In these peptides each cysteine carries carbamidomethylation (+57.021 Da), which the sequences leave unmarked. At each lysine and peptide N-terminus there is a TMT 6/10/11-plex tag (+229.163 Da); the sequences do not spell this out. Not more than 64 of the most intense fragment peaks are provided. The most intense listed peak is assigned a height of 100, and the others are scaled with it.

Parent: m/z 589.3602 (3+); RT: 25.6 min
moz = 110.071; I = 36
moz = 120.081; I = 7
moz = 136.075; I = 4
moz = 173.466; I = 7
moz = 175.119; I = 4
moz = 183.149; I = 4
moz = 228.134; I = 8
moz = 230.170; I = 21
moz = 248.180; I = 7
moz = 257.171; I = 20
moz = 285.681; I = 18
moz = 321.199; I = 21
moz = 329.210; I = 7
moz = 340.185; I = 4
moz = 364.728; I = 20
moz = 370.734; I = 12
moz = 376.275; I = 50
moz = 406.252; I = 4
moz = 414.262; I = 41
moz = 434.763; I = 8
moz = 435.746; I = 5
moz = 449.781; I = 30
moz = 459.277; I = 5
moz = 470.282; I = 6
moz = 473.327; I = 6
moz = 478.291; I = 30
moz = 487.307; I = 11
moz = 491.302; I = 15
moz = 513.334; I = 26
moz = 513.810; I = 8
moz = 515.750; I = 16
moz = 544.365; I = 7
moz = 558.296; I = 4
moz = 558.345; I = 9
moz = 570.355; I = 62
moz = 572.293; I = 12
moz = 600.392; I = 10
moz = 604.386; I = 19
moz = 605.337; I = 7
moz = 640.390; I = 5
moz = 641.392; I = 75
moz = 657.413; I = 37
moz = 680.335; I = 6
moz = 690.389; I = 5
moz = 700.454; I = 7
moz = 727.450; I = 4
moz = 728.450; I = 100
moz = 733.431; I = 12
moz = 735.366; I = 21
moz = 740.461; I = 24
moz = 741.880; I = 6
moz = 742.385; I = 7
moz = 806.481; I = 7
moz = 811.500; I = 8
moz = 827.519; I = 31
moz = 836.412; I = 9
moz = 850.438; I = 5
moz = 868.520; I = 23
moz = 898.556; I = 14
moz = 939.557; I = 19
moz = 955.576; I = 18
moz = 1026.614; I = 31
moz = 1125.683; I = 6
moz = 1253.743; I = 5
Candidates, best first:
1) GTVLGAVAGAVAGHK, probability 0.99
Mods: only the fixed ones
Theoretical neutral mass: 1765.0616 Da
Matched intensity: 67%
Bond coverage: 12 of 14
Protein match: LysM domain-containing protein (CTHT_0025200, G0S5W8)
Precursor neutral mass: 1765.059 Da
Peptide ends: one end was not made by the enzyme
Fragment assignments:
Imm-H: 110.07
internal-GAV: 228.13
cleaved tag: 230.17
y2++: 257.17
y3++: 285.68
y4++: 321.20
y5++: 370.73
y1: 376.28
y6++: 406.25
y7++: 434.76
y8++: 470.28
b3: 487.31
y2: 513.33
y3: 570.36
b4: 600.39
y12++: 640.39
y4: 641.39
b5: 657.41
a6: 700.45
b6: 728.45
y5: 740.46
y6: 811.50
b7: 827.52
y7: 868.52
b8: 898.56
y8: 939.56
b9: 955.58
b10: 1026.61
b11: 1125.68
b13: 1253.74

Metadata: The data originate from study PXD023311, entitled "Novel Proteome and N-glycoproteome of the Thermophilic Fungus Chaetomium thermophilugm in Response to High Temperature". The sample was taken from Thermochaetoides thermophila. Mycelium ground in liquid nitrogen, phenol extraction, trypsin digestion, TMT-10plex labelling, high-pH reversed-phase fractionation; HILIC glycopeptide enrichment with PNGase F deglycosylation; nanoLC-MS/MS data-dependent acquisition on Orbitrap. Sample details: strain: CGMCC 3.17990; material: mycelium; medium: CCM medium; time: 3 days growth; temperature: 30, 50 and 55 °C mixed in one TMT set; fraction: 15. Digestion protease: trypsin. Spectra were acquired by HCD fragmentation; the instrument was Q Exactive Plus.